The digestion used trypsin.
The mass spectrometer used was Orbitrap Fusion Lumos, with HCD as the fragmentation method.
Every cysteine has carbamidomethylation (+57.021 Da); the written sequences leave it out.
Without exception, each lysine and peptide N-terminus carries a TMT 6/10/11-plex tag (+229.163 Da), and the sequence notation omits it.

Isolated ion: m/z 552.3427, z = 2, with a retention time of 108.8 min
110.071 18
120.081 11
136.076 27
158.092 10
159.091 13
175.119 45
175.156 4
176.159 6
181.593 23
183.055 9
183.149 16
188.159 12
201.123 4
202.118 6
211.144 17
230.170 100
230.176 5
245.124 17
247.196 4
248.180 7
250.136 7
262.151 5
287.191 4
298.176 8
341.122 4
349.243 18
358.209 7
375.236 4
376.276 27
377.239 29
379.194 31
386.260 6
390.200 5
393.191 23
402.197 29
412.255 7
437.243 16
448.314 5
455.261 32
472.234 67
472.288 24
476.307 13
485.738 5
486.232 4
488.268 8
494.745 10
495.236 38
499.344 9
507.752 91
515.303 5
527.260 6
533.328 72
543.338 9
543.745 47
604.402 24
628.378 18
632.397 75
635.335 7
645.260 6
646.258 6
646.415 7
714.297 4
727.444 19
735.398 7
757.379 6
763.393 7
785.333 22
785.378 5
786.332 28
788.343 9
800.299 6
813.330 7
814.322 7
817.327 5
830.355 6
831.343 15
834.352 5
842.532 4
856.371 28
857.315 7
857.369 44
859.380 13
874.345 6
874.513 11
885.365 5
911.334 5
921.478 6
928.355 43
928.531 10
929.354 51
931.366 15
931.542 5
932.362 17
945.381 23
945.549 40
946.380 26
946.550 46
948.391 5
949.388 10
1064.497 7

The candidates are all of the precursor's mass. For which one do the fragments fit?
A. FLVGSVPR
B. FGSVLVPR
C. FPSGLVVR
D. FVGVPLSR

Candidate D. Matched ions (b and y): 5 for A, 3 for B, 3 for C and 11 for D.

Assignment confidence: 0.99
Peaks accounted for:
| m/z | ion |
|---|---|
| 175.119 | y1+ |
| 262.151 | y2+ |
| 375.236 | y3+ |
| 472.288 | y4+ |
| 628.378 | y6+ |
| 727.444 | y7+ |
| 377.239 | b1+ |
| 476.307 | b2+ |
| 533.328 | b3+ |
| 632.397 | b4+ |
| 842.532 | b6+ |
| 158.092 | y1-NH3+ |
| 245.124 | y2-NH3+ |
| 358.209 | y3-NH3+ |
| 455.261 | y4-NH3+ |
| 349.243 | a1+ |
| 448.314 | a2+ |
| 604.402 | a4+ |
| 543.338 | precursor-H2O++ |
| 298.176 | internal-PLS |
| 120.081 | F immonium |
| 230.170 | whole tag |